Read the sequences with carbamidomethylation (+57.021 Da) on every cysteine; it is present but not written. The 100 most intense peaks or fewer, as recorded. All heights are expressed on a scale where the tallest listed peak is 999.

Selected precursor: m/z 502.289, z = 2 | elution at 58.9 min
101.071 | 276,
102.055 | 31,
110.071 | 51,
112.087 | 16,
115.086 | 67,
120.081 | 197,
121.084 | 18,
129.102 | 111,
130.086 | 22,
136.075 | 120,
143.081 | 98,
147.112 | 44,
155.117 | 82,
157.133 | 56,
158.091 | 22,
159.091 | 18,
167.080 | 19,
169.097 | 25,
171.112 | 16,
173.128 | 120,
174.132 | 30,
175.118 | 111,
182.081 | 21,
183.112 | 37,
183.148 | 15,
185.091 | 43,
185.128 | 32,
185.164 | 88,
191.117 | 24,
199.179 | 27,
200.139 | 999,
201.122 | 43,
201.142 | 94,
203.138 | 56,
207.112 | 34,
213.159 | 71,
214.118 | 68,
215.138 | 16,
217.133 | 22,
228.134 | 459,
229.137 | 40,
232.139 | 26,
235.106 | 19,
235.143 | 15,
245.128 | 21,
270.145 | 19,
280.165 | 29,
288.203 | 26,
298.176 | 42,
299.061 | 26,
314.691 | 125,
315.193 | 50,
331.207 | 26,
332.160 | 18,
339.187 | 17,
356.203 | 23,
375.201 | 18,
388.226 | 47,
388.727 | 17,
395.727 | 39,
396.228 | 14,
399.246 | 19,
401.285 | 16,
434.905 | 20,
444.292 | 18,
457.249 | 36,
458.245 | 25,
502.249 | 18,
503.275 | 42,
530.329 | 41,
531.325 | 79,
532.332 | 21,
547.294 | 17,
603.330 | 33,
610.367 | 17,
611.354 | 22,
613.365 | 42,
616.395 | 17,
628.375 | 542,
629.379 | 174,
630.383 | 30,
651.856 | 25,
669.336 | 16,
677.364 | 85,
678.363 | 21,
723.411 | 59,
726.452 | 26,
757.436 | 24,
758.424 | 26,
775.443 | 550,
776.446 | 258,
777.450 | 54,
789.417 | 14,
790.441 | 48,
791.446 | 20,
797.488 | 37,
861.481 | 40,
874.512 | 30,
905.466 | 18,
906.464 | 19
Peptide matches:
1. AAALM(+15.99)ELLR 85%
Bonds covered: 7 of 8 | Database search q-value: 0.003 | From protein: Angiomotin (AMOT, Q4VCS5) | Residues: 657-665 | Measured neutral mass: 1002.563 Da | Termini: one end was not made by the enzyme | Order not shown by the fragments: none
Peak annotations: 175.12 y1 +R; 288.20 y2 +L; 401.29 y3 +L; 530.33 y4 +E; 677.36 y5 +M(+15.99); 339.19 y5++; 790.44 y6 +L; 395.73 y6++; 861.48 y7 +A; 143.08 b2 +AA; 214.12 b3 +A; 158.09 y1-NH3; 613.37 y5-CH4SO; 726.45 y6-CH4SO; 797.49 y7-CH4SO; 458.25 y8-NH3++; 115.09 a2; 102.06 imm. E; 112.09 imm. R-NH3; 396.23 y6++ iso1; 678.36 y5 iso1; 791.45 y6 iso1

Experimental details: The sample is from Homo sapiens. Recorded for this sample: material: cells; treatment: bait: FLAG-S-USP46; extract: tandem affinity purification (anti-FLAG then S-protein). Peptides were produced with trypsin as the protease. Recorded with HCD fragmentation (instrument: Q Exactive).